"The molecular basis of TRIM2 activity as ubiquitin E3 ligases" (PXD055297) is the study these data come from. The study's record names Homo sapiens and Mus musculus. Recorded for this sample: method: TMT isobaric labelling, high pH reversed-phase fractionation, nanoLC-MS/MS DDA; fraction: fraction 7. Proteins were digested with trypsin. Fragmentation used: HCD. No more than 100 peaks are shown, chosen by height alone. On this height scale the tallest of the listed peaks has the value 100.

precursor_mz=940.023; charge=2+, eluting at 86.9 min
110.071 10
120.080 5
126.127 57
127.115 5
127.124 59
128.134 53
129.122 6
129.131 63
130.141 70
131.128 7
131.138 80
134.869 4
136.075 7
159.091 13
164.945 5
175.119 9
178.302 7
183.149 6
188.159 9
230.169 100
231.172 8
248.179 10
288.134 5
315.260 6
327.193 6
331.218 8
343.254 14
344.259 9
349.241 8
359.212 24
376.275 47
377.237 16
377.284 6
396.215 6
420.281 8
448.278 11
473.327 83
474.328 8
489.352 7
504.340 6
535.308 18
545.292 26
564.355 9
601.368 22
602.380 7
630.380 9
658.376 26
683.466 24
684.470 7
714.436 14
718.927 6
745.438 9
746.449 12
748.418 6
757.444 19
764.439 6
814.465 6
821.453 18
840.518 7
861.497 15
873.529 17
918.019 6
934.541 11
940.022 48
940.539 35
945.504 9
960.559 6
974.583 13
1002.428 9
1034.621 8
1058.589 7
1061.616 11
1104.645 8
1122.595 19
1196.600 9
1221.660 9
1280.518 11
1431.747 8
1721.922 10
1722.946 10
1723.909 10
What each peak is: 376.28 = y1+, 564.36 = y3+, 764.44 = y5+, 821.45 = y6+, 934.54 = y7+, 1122.60 = y9+, 1221.66 = y10+, 359.21 = b1+, 545.29 = b2+, 658.38 = b3+, 757.44 = b4+, 814.47 = b5+, 945.50 = b6+, 1058.59 = b7+, 331.22 = a1+, 630.38 = a3+, 940.02 = precursor++, 159.09 = imm(W), 230.17 = whole tag, 126.13 = tag reporter, 127.12 = tag reporter, 128.13 = tag reporter, 129.13 = tag reporter, 130.14 = tag reporter, 131.14 = tag reporter, 231.17 = whole tag isotope
Proposed peptides:
1. (+229.16)-EWLVGMLGAESTK(+229.16) | 99%
Molecular formula: C79[13C]8H141N17[15N]2O24S